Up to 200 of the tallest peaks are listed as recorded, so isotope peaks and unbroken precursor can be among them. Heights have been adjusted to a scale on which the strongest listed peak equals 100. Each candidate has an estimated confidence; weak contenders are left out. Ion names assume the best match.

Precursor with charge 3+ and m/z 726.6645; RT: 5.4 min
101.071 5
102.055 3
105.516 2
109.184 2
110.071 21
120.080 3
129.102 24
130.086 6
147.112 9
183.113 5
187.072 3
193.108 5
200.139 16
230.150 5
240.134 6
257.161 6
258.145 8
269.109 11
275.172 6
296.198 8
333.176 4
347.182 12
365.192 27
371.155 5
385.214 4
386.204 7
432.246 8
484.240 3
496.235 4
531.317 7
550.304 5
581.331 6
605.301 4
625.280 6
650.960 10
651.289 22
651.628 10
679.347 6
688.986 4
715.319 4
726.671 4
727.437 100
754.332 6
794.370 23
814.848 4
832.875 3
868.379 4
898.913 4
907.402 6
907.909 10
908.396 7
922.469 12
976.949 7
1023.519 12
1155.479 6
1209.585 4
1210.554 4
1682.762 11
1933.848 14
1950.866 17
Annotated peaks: 147.112 = y1 +K, 275.172 = y2 +Q, 550.304 = y4 +FQ, 679.347 = y5 +E, 794.370 = y6 +D, 922.469 = y7 +K, 1023.519 = y8 +T, 1209.585 = y10 +GE, 605.301 = y10 2+, 1682.762 = y14, 907.402 = y15 2+ +M, 1950.866 = y16 +H, 650.960 = y16 3+, 365.192 = b3 +NLH, 496.235 = b4 +M, 625.280 = b5 +E, 754.332 = b6 +E, 868.379 = b7 +N, 1155.479 = b10 +TGE, 814.848 = b14 2+, 129.102 = y1-H2O, 130.086 = y1-NH3, 257.161 = y2-H2O, 258.145 = y2-NH3, 386.204 = y3-NH3, 832.875 = y14-H2O 2+, 1933.848 = y16-NH3, 347.182 = b3-H2O, 200.139 = a2, 726.671 = p 3+, 187.072 = internal GE, 230.150 = internal TK, 269.109 = internal HM, 101.071 = Q immonium, 102.055 = E immonium, 110.071 = H immonium, 120.080 = F immonium, 651.289 = y16 3+ iso1, 651.628 = y16 3+ iso2, 907.909 = y15 2+ iso1
Best match: NLHMEENTGETKDEFQQK
Estimated probability: 0.99
Mods: none; Calculated monoisotopic mass: 2176.9695 Da; Precursor error: +1.0 ppm; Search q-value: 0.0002; Measured neutral mass: 2176.972 Da

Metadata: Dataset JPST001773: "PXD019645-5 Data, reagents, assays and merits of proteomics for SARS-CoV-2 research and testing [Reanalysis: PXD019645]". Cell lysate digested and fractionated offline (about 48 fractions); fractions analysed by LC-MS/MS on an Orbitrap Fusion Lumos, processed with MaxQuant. The peptides result from digestion with trypsin. The instrument was Orbitrap Fusion Lumos.